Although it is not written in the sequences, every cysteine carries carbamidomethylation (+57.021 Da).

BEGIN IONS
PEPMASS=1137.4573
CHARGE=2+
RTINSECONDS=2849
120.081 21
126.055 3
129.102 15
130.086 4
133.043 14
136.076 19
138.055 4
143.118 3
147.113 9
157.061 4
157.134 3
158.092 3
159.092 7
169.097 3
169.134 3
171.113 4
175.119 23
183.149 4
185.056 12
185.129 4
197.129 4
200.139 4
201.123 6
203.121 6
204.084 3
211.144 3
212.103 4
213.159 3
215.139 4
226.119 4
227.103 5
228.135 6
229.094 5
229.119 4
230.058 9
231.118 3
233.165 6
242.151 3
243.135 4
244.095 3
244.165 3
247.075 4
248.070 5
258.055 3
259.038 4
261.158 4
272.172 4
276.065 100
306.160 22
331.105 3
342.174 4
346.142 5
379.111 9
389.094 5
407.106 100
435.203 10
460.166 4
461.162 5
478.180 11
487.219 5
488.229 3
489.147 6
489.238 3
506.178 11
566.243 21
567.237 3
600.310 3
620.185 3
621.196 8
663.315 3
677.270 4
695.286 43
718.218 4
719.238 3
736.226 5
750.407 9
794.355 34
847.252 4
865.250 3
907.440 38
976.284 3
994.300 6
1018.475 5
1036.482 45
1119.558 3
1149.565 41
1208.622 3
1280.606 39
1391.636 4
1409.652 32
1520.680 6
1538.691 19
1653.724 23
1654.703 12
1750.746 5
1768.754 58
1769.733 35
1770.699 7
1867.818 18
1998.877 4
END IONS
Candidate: CDMVDDEEMLELVEMEMR (very strong)
Mods: only the fixed ones
Precursor mass error: -1.3 ppm
Share of listed intensity explained: 71%
Bond coverage: 16 of 17
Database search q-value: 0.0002
Observed mass: 2272.900 Da
Order not fixed by the main ion series: C1-D2
Interpreted peaks:
a1	133.043
y1-NH3	158.092
y1	175.119
int(VE-CO)	201.123
int(MV-CO)	203.121
int(LV)	213.159
int(LE-CO)	215.139
int(VE)	229.119
int(MV)	231.118
int(LE)	243.135
int(DM)	247.075
a2	248.070
b2-H2O	258.055
b2	276.065
y2	306.160
int(DMV)	346.142
a3	379.111
b3-H2O	389.094
b3	407.106
y3	435.203
a4	478.180
int(DDEE)	489.147
b4	506.178
y4	566.243
b5	621.196
y5-H2O	677.270
y5	695.286
b6-H2O	718.218
b6	736.226
y6	794.355
y7	907.440
y8-H2O	1018.475
y8	1036.482
y9	1149.565
y10	1280.606
y11-H2O	1391.636
y11	1409.652
y12-H2O	1520.680
y12	1538.691
y13	1653.724
y14-H2O	1750.746
y14	1768.754
y15	1867.818

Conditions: For digestion, trypsin was used. Run on Q Exactive HF, fragmented with HCD.